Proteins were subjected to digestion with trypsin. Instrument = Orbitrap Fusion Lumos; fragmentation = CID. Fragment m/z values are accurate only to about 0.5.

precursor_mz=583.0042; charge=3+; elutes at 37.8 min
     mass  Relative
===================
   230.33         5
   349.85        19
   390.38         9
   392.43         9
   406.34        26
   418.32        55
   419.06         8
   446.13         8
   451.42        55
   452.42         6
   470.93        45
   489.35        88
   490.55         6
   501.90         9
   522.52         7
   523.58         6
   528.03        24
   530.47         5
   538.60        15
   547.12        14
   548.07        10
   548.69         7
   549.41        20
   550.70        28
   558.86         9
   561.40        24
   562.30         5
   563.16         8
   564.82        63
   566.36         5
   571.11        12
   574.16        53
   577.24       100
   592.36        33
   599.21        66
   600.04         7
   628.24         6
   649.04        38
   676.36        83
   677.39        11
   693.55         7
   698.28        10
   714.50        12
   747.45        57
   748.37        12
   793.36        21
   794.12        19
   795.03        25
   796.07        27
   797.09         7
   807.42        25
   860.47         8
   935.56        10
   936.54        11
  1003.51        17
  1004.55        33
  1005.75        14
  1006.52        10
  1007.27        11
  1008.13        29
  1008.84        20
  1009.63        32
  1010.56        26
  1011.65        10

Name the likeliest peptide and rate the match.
{"(+304.21)-QQHLENELK(+304.21)": 0.99}

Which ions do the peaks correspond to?
577.24 -> prec-H2O^3, 451.42 -> y1, 470.93 -> b5^2, 649.04 -> b8^2, 592.36 -> b7^2, 406.34 -> b4^2, 807.42 -> y4, 528.03 -> b6^2, 561.40 -> b2, 349.85 -> b3^2, 936.54 -> y5, 698.28 -> b3, 693.55 -> y3, 452.42 -> y1 iso1, 562.30 -> b2 iso1

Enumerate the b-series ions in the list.
b2, b3, b4, b5, b6, b7 and b8.

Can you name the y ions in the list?
y1, y3, y4 and y5.